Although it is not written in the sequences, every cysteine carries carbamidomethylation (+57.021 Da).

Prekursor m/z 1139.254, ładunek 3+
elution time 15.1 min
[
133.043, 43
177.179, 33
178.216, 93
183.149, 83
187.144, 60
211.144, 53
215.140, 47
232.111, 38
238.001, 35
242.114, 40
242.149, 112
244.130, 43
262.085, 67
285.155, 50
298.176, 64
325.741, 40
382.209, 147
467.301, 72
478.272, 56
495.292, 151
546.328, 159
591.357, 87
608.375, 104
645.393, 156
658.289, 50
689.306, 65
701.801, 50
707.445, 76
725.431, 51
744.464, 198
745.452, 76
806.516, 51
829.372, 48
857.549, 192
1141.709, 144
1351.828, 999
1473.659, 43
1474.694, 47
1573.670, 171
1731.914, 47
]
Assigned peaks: immonium C(cam) (133.04), int PL-CO (183.15), int TL-CO (187.14), int PL (211.14), int TL (215.14), b2 (242.15), int TC (262.09), int LGN (285.16), int PLGN (382.21), int PLGNL (495.29), y5 (546.33), int PLGNLI (608.38), y6 (645.39), b5 (689.31), b12-NH3^2 (701.80), y7 (744.46), y8 (857.55), y11 (1141.71), y13 (1351.83), b14-H2O (1573.67)
First choice: LQYM(ox)HPLCEGSSATLTCVPLGNLIVVNATLK
Confidence: 0.90
Modified residues: oxidation on M4 | Formula: C149H247N39O46S3 | Monoisotopic mass: 3414.7350 Da | Intensity explained: 74% | Bond coverage: 8 of 30 | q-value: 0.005 | Observed mass: 3414.740 Da | Residues whose order the peaks leave open: L1-Q2, Y3-H5, P6-V18, P19-L20, G21-L23, N27-K31

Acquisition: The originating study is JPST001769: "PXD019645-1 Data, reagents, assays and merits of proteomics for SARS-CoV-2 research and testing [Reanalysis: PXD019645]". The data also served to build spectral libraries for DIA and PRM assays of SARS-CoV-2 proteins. The digesting enzyme was trypsin. Spectrometer: Orbitrap Fusion Lumos.